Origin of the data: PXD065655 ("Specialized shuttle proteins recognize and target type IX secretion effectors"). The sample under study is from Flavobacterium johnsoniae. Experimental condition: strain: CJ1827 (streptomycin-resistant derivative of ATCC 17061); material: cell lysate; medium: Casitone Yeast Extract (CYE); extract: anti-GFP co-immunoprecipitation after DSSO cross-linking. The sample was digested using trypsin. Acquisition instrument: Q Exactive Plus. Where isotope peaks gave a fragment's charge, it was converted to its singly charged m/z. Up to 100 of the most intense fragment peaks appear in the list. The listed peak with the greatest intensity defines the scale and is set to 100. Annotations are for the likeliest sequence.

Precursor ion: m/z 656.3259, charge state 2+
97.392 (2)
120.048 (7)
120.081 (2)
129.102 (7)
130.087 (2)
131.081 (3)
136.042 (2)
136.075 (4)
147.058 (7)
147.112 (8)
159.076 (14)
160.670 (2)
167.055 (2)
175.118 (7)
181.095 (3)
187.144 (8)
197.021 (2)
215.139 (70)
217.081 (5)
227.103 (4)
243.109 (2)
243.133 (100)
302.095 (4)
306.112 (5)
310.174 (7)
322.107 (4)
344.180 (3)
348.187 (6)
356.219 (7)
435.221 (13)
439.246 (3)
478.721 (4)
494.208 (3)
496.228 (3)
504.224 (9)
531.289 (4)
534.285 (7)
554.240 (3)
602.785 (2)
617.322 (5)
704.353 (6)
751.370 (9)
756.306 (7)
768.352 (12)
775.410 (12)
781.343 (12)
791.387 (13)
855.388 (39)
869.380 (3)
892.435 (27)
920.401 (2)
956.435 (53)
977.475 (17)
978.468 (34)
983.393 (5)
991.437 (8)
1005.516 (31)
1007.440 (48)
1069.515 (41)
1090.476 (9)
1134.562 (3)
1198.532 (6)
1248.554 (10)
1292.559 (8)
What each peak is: y1-H2O+ (129.102); y1-NH3+ (130.087); y1+ (147.112); a2+ (215.139); b2+ (243.133); internal SSM[+15.9949] (322.107); internal EIT (344.180); y3+ (348.187); b3+ (356.219); y4+ (435.221); y9++ (478.721); y5+ (534.285); y6-CH4SO+ (617.322); y7-CH4SO+ (704.353); y7+ (768.352); y8-CH4SO+ (791.387); y8+ (855.388); y9-CH4SO+ (892.435); y9+ (956.435); y10-CH4SO+ (1005.516); y10+ (1069.515); y11-CH4SO+ (1134.562)
Proposed sequence: IEITSSM[+15.9949]VSSNK
Reliability: 99%
Modified residues: oxidation on M7 | Molecular formula: C53H94N14O22S | Calculated monoisotopic mass: 1310.6388 Da | Mass error: -1.2 ppm | Cleavages seen: 8 of 11 | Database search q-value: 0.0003 | Measured neutral mass: 1310.637 Da